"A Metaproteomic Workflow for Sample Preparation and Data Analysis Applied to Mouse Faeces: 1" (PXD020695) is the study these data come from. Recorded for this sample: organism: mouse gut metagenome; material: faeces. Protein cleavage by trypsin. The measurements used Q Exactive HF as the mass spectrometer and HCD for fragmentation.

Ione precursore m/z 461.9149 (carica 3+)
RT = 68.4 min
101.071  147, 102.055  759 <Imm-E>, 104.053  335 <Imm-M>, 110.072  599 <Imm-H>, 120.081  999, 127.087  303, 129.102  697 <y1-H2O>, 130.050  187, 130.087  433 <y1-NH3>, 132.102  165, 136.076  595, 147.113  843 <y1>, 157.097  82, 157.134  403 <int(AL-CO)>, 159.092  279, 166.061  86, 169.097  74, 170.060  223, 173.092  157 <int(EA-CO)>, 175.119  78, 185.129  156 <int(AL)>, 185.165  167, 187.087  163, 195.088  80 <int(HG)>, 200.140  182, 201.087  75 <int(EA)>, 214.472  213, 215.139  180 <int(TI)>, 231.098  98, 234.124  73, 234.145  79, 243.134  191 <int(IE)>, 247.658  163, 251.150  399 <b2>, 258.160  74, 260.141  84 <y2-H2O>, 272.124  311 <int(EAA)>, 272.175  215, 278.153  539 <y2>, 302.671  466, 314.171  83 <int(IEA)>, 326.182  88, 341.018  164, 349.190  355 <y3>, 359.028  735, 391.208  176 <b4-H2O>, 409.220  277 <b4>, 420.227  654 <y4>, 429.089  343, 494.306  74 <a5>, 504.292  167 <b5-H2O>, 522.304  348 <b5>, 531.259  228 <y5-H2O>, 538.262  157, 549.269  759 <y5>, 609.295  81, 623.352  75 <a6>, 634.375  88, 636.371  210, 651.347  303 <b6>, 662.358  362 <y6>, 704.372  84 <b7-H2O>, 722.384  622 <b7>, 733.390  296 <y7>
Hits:
1. IHGTIEALEAAMK [99%]
Modified residues: none
Error: +0.1 ppm
Matched intensity: 61%
Bond coverage: 10 of 12
Observed mass: 1382.723 Da